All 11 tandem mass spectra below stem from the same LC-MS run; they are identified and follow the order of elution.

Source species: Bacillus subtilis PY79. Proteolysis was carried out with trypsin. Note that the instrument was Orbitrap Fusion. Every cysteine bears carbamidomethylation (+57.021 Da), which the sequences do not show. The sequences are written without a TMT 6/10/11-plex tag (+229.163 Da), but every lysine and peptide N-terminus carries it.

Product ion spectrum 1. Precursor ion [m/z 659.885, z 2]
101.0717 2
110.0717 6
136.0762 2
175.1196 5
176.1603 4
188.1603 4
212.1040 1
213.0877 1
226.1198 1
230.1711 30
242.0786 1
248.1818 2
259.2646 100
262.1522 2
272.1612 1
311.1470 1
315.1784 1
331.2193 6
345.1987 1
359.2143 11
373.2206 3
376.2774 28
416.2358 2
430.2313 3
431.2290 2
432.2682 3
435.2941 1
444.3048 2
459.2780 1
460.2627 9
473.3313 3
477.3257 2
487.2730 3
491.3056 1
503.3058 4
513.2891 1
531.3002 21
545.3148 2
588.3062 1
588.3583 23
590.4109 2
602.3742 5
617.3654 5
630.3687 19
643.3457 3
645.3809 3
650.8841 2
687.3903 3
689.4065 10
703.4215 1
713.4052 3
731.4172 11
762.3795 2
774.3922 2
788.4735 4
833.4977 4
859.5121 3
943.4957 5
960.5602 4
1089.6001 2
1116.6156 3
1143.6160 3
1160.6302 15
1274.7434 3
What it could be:
1) ETAVTPDK	very high, 99%
Elemental formula: C52[13C]8H101N11[15N]2O19
Monoisotopic mass: 1317.7546 Da
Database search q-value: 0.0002
Order taken from the database: none
Peak labels:
| m/z | ion |
|---|---|
| 213.09 | internal PD |
| 230.17 | whole tag |
| 272.16 | internal TAV |
| 331.22 | a1 |
| 359.21 | b1 |
| 376.28 | y1 |
| 432.27 | a2 |
| 460.26 | b2 |
| 491.31 | y2 |
| 503.31 | a3 |
| 513.29 | b3-H2O |
| 531.30 | b3 |
| 588.36 | y3 |
| 602.37 | a4 |
| 630.37 | b4 |
| 650.88 | p-H2O++ |
| 689.41 | y4 |
| 703.42 | a5 |
| 713.41 | b5-H2O |
| 731.42 | b5 |
| 788.47 | y5 |
| 859.51 | y6 |
| 943.50 | b7 |
| 960.56 | y7 |

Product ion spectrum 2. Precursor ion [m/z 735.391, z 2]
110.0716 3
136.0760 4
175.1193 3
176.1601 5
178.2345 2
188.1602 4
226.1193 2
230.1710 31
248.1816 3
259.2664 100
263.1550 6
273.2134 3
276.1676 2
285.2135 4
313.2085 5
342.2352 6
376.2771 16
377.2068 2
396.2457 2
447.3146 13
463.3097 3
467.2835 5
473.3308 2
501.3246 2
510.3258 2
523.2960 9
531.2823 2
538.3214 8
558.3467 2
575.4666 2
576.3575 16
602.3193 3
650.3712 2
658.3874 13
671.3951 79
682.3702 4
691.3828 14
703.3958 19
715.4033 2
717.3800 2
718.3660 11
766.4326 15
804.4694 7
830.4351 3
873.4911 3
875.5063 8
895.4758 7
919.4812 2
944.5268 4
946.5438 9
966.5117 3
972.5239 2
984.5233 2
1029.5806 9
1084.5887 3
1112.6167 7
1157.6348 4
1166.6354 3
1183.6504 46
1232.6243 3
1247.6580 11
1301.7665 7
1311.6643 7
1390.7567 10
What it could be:
1) M[Oxidation]M[Oxidation]AAIDEAK	high, 90%
Elemental formula: C56[13C]8H110N12[15N]2O20S2
Monoisotopic mass: 1468.7671 Da
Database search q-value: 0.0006
Order taken from the database: none
Peak labels:
| m/z | ion |
|---|---|
| 230.17 | whole tag |
| 376.28 | y1 |
| 377.21 | b1 |
| 447.31 | y2 |
| 531.28 | b3-CH4SO |
| 558.35 | y3-H2O |
| 576.36 | y3 |
| 602.32 | b4-CH4SO |
| 691.38 | y4 |
| 703.40 | p-CH4SO++ |
| 715.40 | b5-CH4SO |
| 804.47 | y5 |
| 830.44 | b6-CH4SO |
| 875.51 | y6 |
| 946.54 | y7 |
| 1029.58 | y8-CH4SO |

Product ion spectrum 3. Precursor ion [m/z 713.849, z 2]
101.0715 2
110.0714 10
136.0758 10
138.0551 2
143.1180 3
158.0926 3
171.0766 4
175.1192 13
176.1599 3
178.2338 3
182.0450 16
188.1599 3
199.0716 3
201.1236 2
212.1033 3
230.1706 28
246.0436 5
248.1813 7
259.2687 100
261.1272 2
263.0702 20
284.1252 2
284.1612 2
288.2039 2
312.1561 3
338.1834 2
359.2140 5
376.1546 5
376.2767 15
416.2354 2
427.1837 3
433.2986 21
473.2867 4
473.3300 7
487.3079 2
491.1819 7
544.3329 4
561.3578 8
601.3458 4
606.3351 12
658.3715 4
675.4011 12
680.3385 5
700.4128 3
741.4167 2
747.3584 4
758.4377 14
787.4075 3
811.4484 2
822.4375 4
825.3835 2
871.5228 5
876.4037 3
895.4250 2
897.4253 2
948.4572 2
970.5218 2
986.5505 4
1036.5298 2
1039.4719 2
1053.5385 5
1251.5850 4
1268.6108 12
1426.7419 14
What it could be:
1) ELCDEYVNR	high, 90%
Elemental formula: C57[13C]4H96N15[15N]O21S
Monoisotopic mass: 1425.6761 Da
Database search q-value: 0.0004
Order taken from the database: L2-D4, V7-N8
Peak labels:
| m/z | ion |
|---|---|
| 136.08 | immonium Y |
| 158.09 | y1-NH3 |
| 175.12 | y1 |
| 230.17 | whole tag |
| 359.21 | b1 |
| 680.34 | y5 |
| 747.36 | b4 |
| 876.40 | b5 |
| 1039.47 | b6 |

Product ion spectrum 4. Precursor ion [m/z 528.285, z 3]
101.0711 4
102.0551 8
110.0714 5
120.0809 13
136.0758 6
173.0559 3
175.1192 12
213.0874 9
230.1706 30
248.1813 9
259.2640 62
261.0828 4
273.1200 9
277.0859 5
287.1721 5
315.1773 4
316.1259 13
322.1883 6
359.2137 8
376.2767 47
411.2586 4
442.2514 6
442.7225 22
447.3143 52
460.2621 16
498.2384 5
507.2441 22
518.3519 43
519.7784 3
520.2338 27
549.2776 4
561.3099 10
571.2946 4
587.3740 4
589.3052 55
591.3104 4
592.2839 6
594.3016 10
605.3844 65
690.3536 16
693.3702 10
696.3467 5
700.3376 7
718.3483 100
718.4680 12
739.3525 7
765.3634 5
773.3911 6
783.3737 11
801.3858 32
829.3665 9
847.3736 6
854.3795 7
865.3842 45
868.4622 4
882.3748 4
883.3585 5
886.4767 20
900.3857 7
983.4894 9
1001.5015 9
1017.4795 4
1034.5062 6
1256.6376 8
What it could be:
1) ETEEM[Oxidation]ISAAK	very high, 99%
Elemental formula: C61[13C]8H117N13[15N]2O24S
Monoisotopic mass: 1581.8326 Da
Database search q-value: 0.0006
Order taken from the database: none
Peak labels:
| m/z | ion |
|---|---|
| 102.06 | immonium E |
| 230.17 | whole tag |
| 277.09 | internal EM[Oxidation] |
| 359.21 | b1 |
| 376.28 | y1 |
| 442.25 | b2-H2O |
| 447.31 | y2 |
| 460.26 | b2 |
| 518.35 | y3 |
| 561.31 | a3 |
| 571.29 | b3-H2O |
| 587.37 | y4-H2O |
| 589.31 | b3 |
| 605.38 | y4 |
| 690.35 | a4 |
| 700.34 | b4-H2O |
| 718.35 | b4 |
| 718.47 | y5 |
| 801.39 | b5-CH4SO |
| 847.37 | b5-H2O |
| 865.38 | b5 |
| 1001.50 | b7-CH4SO |

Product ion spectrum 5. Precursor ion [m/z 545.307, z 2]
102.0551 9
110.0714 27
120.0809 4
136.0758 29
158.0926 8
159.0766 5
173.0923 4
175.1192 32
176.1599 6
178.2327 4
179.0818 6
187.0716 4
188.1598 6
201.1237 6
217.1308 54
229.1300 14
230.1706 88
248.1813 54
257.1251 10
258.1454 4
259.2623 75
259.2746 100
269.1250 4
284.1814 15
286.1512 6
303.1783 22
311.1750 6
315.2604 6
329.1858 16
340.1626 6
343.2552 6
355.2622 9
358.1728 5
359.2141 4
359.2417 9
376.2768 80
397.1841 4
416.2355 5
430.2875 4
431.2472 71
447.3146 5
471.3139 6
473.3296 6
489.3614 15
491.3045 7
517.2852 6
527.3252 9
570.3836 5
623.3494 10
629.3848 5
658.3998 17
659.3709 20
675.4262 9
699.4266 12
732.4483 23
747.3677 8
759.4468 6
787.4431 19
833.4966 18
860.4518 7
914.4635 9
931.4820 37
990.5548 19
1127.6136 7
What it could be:
1) LSDIEQR	high, 90%
Elemental formula: C43[13C]4H81N12[15N]O16
Monoisotopic mass: 1088.6029 Da
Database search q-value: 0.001
Order taken from the database: D3-I4
Peak labels:
| m/z | ion |
|---|---|
| 102.06 | immonium E |
| 158.09 | y1-NH3 |
| 175.12 | y1 |
| 230.17 | whole tag |
| 286.15 | y2-NH3 |
| 303.18 | y2 |
| 315.26 | a1 |
| 343.26 | b1 |
| 430.29 | b2 |
| 658.40 | b4 |
| 747.37 | y6 |
| 759.45 | a5 |
| 787.44 | b5 |

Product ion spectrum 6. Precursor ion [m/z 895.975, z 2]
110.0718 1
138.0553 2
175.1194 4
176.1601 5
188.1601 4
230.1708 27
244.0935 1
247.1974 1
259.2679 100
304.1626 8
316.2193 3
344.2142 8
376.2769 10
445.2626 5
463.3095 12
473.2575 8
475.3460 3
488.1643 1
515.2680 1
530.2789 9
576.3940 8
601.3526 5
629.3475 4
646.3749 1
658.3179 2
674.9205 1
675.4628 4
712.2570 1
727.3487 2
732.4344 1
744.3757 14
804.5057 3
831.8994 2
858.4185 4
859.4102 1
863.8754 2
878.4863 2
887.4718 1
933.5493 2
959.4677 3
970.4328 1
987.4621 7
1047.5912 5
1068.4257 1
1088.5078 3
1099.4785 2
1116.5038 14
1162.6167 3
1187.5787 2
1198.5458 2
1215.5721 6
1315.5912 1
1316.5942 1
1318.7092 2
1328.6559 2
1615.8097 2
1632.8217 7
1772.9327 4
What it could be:
1) NEGVDNEEVISK	high, 90%
Elemental formula: C70[13C]8H129N17[15N]2O28
Monoisotopic mass: 1789.9464 Da
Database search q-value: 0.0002
Order taken from the database: none
Peak labels:
| m/z | ion |
|---|---|
| 230.17 | whole tag |
| 244.09 | internal NE |
| 316.22 | a1 |
| 344.21 | b1 |
| 376.28 | y1 |
| 445.26 | a2 |
| 463.31 | y2 |
| 473.26 | b2 |
| 488.16 | internal DNEE |
| 530.28 | b3 |
| 576.39 | y3 |
| 601.35 | a4 |
| 629.35 | b4 |
| 675.46 | y4 |
| 727.35 | b5-NH3 |
| 744.38 | b5 |
| 804.51 | y5 |
| 858.42 | b6 |
| 887.47 | p-NH3++ |
| 933.55 | y6 |
| 959.47 | a7 |
| 970.43 | b7-NH3 |
| 987.46 | b7 |
| 1047.59 | y7 |
| 1088.51 | a8 |
| 1099.48 | b8-NH3 |
| 1116.50 | b8 |
| 1162.62 | y8 |
| 1187.58 | a9 |
| 1198.55 | b9-NH3 |
| 1215.57 | b9 |
| 1318.71 | y10 |
| 1328.66 | b10 |

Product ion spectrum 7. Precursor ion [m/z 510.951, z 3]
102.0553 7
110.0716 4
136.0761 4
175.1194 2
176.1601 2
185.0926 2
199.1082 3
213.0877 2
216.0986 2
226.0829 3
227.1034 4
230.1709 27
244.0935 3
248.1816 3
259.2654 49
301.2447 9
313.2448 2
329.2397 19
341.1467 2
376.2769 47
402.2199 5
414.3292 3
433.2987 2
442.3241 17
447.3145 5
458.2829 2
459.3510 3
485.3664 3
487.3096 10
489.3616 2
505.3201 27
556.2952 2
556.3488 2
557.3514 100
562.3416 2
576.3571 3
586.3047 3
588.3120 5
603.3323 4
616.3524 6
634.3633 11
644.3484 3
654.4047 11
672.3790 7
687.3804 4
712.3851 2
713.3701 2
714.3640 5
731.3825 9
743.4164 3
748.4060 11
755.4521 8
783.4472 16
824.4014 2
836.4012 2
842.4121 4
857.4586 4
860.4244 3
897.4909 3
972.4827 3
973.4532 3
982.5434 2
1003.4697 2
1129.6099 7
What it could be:
1) VIDPENEEK	very high, 99%
Elemental formula: C61[13C]8H113N13[15N]2O23
Monoisotopic mass: 1529.8343 Da
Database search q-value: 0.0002
Order taken from the database: none
Peak labels:
| m/z | ion |
|---|---|
| 102.06 | immonium E |
| 185.09 | internal DP-CO |
| 199.11 | internal PE-CO |
| 213.09 | internal DP |
| 216.10 | internal EN-CO |
| 226.08 | internal EN-H2O |
| 227.10 | internal PE |
| 230.17 | whole tag |
| 244.09 | internal EN |
| 301.24 | a1 |
| 329.24 | b1 |
| 341.15 | internal PEN |
| 376.28 | y1 |
| 414.33 | a2 |
| 442.32 | b2 |
| 487.31 | y2-H2O |
| 505.32 | y2 |
| 557.35 | b3 |
| 616.35 | y3-H2O |
| 634.36 | y3 |
| 654.40 | b4 |
| 731.38 | y4-NH3 |
| 748.41 | y4 |
| 755.45 | a5 |
| 783.45 | b5 |
| 860.42 | y5-NH3 |
| 897.49 | b6 |
Probably co-isolated: EVVDANVEAK (3+), giving y2 447.31, b2 458.28, y3 576.36, b4 672.38, b5 743.42, b6 857.46

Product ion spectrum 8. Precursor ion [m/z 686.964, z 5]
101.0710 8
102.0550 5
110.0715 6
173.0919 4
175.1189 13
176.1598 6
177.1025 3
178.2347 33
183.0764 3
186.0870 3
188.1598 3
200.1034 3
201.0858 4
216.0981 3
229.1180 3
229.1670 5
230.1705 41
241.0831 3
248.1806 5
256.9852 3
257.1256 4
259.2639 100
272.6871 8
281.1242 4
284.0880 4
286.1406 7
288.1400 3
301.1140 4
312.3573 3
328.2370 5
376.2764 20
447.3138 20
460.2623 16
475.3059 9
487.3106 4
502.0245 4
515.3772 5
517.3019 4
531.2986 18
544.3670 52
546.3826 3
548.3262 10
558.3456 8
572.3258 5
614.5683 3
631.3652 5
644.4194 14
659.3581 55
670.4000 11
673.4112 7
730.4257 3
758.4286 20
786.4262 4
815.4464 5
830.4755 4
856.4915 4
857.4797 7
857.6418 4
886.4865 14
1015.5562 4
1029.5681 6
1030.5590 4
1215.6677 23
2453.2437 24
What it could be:
1) TEAQVQSTAEAGQDVAKEEQAQEPAK	high, 90%
Elemental formula: C136[13C]12H243N36[15N]3O53
Monoisotopic mass: 3429.7832 Da
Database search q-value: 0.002
Order taken from the database: T1-E2, S7-T8, A9-Q22
Peak labels:
| m/z | ion |
|---|---|
| 101.07 | immonium Q |
| 102.06 | immonium E |
| 230.17 | whole tag |
| 257.13 | internal AGQ |
| 272.69 | y3++ |
| 286.14 | internal DVA |
| 301.11 | internal GQD |
| 376.28 | y1 |
| 447.31 | y2 |
| 460.26 | b2 |
| 531.30 | b3 |
| 544.37 | y3 |
| 558.35 | internal AKE |
| 631.37 | a4 |
| 659.36 | b4 |
| 673.41 | y4 |
| 758.43 | b5 |
| 786.43 | y18+++ |
| 886.49 | b6 |

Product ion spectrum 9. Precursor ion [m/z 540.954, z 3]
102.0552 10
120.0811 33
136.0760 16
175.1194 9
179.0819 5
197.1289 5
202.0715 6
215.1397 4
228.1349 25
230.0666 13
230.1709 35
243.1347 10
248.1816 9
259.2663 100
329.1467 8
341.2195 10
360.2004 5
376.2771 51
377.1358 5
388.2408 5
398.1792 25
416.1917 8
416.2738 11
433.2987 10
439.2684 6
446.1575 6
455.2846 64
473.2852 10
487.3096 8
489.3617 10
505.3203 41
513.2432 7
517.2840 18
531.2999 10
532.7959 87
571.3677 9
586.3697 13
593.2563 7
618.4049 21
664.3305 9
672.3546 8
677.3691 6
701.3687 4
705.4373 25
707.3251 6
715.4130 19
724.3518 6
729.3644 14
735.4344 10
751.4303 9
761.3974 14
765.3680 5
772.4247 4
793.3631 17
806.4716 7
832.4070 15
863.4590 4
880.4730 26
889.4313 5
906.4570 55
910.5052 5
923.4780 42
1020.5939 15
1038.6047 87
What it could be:
1) TGEM[Oxidation]ELELLNAR	high, 90%
Elemental formula: C65[13C]4H118N17[15N]O24S
Monoisotopic mass: 1619.8392 Da
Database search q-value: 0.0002
Order taken from the database: T1-G2, M4-E5, N10-A11
Peak labels:
| m/z | ion |
|---|---|
| 102.06 | immonium E |
| 175.12 | y1 |
| 230.17 | whole tag |
| 360.20 | y3 |
| 388.24 | b2 |
| 473.29 | y4 |
| 517.28 | b3 |
| 586.37 | y5 |
| 715.41 | y6 |
| 729.36 | b5-CH4SO |
| 765.37 | a5 |
| 793.36 | b5 |

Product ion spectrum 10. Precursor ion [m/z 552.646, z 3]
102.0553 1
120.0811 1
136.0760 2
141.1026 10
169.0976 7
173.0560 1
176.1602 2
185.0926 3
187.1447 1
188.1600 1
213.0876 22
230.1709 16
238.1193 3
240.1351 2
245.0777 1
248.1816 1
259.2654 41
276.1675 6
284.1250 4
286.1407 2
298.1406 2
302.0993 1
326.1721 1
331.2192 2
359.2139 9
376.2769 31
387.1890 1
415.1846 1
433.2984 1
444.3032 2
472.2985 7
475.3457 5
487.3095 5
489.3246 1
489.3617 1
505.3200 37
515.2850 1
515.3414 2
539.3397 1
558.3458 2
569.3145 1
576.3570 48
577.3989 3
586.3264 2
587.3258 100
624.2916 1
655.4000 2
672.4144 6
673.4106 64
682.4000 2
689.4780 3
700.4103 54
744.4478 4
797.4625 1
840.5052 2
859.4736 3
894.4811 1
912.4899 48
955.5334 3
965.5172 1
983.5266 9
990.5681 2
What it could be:
1) ELDLPDAPAEK	very high, 99%
Elemental formula: C68[13C]8H124N14[15N]2O24
Monoisotopic mass: 1654.9183 Da
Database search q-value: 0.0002
Order taken from the database: none
Peak labels:
| m/z | ion |
|---|---|
| 102.06 | immonium E |
| 141.10 | internal AP-CO |
| 169.10 | internal AP |
| 185.09 | internal PD-CO |
| 213.09 | internal PD |
| 230.17 | whole tag |
| 240.14 | internal APA |
| 284.13 | internal PDA |
| 298.14 | internal PAE |
| 326.17 | internal DLP |
| 331.22 | a1 |
| 359.21 | b1 |
| 376.28 | y1 |
| 444.30 | a2 |
| 472.30 | b2 |
| 487.31 | y2-H2O |
| 505.32 | y2 |
| 558.35 | y3-H2O |
| 569.31 | b3-H2O |
| 576.36 | y3 |
| 587.33 | b3 |
| 655.40 | y4-H2O |
| 672.41 | a4 |
| 673.41 | y4 |
| 682.40 | b4-H2O |
| 700.41 | b4 |
| 744.45 | y5 |
| 797.46 | b5 |
| 859.47 | y6 |
| 894.48 | b6-H2O |
| 912.49 | b6 |
| 955.53 | a7 |
| 965.52 | b7-H2O |
| 983.53 | b7 |

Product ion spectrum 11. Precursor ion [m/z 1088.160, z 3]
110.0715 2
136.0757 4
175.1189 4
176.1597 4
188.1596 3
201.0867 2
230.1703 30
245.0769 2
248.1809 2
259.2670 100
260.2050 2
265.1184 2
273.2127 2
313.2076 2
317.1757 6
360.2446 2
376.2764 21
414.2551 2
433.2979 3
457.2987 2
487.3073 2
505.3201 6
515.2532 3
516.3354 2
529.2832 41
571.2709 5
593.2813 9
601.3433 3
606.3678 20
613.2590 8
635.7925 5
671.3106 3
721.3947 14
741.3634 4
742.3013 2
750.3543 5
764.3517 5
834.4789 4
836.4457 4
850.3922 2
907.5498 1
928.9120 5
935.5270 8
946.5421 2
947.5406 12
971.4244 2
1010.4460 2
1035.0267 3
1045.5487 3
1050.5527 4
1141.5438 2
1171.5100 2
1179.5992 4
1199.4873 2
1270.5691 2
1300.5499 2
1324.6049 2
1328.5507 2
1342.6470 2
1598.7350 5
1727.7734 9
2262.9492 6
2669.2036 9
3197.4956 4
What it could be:
1) M[Oxidation]TDPDREDEAWAEEYEDTIDTEK	high, 90%
Elemental formula: C132[13C]8H210N30[15N]2O55S
Monoisotopic mass: 3261.4549 Da
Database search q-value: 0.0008
Order taken from the database: M1-D3, P4-Y15
Peak labels:
| m/z | ion |
|---|---|
| 136.08 | immonium Y |
| 230.17 | whole tag |
| 376.28 | y1 |
| 414.26 | b2-CH4SO |
| 487.31 | y2-H2O |
| 505.32 | y2 |
| 529.28 | b3-CH4SO |
| 593.28 | b3 |
| 606.37 | y3 |
| 613.26 | internal PDRED |
| 721.39 | y4 |
| 741.36 | b5-CH4SO |
| 742.30 | internal PDREDE |
| 834.48 | y5 |
| 935.53 | y6 |
| 1050.55 | y7 |
| 1179.60 | y8 |
| 1598.74 | b12-CH4SO |
| 1727.77 | b13-CH4SO |